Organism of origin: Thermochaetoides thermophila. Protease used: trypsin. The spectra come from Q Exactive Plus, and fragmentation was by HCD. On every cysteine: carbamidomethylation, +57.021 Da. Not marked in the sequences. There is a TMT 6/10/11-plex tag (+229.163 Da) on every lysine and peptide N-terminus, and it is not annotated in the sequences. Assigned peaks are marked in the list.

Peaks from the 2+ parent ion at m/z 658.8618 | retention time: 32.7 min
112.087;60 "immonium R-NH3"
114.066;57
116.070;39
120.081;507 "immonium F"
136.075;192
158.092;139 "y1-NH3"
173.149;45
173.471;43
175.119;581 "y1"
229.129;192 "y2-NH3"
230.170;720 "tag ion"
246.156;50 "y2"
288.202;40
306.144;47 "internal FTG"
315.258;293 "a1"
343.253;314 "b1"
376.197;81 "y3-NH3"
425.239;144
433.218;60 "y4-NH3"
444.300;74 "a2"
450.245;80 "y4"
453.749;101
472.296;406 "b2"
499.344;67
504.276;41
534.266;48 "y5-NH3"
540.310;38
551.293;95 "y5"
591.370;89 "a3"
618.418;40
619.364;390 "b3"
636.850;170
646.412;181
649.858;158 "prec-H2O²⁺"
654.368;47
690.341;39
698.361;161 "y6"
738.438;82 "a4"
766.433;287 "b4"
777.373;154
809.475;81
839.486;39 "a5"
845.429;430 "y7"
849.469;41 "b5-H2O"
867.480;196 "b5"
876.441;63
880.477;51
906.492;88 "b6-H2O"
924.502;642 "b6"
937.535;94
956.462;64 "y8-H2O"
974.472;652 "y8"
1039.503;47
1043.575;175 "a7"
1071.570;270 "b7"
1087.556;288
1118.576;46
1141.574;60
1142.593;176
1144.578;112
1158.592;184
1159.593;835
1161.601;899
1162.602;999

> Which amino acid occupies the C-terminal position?
The residue is arginine (R).

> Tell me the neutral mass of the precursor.
Using (m/z − 1.00728) × 2, the mass is 1315.709 Da.

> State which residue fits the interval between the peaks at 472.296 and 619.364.
A difference of 147.068 is observed; it matches phenylalanine (F), residue mass 147.068.

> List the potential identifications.
IEFFTGFAR (firm)
Further peaks fit a co-eluting peptide: VLGFYQYVSADSELR (3+, m/z 659.35): y2 (288.202), b3 (499.344), y4 (504.276), b4 (646.412), y6 (690.341), y7 (777.373), b5 (809.475), y8 (876.441), b6 (937.535), y9 (1039.503)